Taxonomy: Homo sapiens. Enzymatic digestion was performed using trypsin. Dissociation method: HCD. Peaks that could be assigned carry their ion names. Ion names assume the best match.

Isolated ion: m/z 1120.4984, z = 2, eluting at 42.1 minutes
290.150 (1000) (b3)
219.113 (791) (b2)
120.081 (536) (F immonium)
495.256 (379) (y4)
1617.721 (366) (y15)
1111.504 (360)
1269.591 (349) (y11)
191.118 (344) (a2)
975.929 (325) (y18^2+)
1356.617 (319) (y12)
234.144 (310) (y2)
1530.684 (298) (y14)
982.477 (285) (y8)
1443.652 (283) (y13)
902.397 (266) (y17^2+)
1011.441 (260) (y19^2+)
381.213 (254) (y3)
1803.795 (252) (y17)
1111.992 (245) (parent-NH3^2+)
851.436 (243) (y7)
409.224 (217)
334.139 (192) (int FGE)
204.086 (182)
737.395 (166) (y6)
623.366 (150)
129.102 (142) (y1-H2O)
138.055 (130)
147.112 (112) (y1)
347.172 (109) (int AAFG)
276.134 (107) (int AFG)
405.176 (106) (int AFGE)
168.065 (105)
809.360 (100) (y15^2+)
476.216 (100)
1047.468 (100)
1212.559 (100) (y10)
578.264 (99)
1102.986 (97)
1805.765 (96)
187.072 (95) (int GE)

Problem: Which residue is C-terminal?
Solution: The residue is lysine (K).

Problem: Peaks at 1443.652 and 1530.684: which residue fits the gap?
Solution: The step is 87.032; serine (S) has residue mass 87.032 and matches it.

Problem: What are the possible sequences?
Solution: FAAFGESSSSGTEMNNKNFSK (confidence 0.99)

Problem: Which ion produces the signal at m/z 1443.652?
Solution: The peak at m/z 1443.652 belongs to y13, i.e. the last 13 residues (SSGTEMNNKNFSK), charge 1+.

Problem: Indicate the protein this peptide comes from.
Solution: Tubulin polymerization-promoting protein family member 2 (TPPP2, P59282), residues 12 to 32.